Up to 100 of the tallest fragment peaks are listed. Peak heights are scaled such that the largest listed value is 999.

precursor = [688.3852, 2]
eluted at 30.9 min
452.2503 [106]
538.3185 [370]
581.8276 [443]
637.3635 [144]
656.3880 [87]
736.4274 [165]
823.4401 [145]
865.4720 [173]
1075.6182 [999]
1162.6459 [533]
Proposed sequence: NVSPIEVK[+57.0215]FTGK, probability 90%
Molecular formula: C62H102N16O19
Calculated mass: 1374.7507 Da
Intensity explained: 93%
Bonds covered: 6 of 11
Annotated peaks: 452.2503 y(4) | 538.3185 y(9)^2 | 581.8276 y(10)^2 | 637.3635 y(5) | 736.4274 y(6) | 865.4720 y(7) | 1075.6182 y(9) | 1162.6459 y(10)

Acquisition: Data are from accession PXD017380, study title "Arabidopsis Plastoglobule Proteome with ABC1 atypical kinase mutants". Organism of origin: Arabidopsis thaliana. Conditions of this sample: strain: Col-0; time: 2.5 weeks growth; medium: soil, 16 hour photoperiod. Peptides were generated by digestion with trypsin. The peptides were measured on Q Exactive.